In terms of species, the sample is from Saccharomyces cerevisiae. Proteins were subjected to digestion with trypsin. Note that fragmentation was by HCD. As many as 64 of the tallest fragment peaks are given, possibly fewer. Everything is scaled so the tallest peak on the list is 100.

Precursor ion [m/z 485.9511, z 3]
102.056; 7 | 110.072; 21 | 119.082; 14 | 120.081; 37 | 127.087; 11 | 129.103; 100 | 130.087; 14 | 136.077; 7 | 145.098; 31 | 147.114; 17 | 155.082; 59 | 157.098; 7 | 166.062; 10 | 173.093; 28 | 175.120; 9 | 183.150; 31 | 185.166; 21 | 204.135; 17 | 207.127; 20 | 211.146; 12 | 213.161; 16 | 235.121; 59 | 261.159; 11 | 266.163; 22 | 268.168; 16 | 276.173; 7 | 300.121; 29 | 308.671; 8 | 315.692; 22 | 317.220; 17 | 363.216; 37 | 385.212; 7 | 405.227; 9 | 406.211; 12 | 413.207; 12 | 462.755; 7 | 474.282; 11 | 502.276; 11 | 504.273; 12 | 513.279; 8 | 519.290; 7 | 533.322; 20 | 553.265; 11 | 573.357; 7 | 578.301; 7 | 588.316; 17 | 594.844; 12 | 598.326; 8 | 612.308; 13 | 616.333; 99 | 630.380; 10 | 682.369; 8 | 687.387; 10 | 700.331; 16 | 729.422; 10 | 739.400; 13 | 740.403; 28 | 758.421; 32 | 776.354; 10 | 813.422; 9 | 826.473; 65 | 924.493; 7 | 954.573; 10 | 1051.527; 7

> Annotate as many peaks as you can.
147.114 = y1 +K; 204.135 = y2 +G; 317.220 = y3 +L; 616.333 = y6 +PSD; 308.671 = y6++; 729.422 = y7 +L; 826.473 = y8 +P; 954.573 = y9 +K; 594.844 = y11++ +PH; 155.082 = b2 +PG; 268.168 = b3 +L; 502.276 = b5 +PH; 630.380 = b6 +K; 315.692 = b6++; 129.103 = y1-H2O; 130.087 = y1-NH3; 598.326 = y6-H2O; 405.227 = y8-NH3++; 127.087 = a2; 474.282 = a5; 300.121 = internal-PSD; 363.216 = internal-PHK; 413.207 = internal-LPSD; 573.357 = internal-PHKPL; 110.072 = immonium H

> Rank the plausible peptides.
PGLPHKPLPSDLGK
ID confidence: very strong, 99%

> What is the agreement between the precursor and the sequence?
The error is +4.7 ppm, given a calculated m/z of 485.9488.

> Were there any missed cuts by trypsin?
No.

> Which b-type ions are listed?
b2, b3, b5 and b6.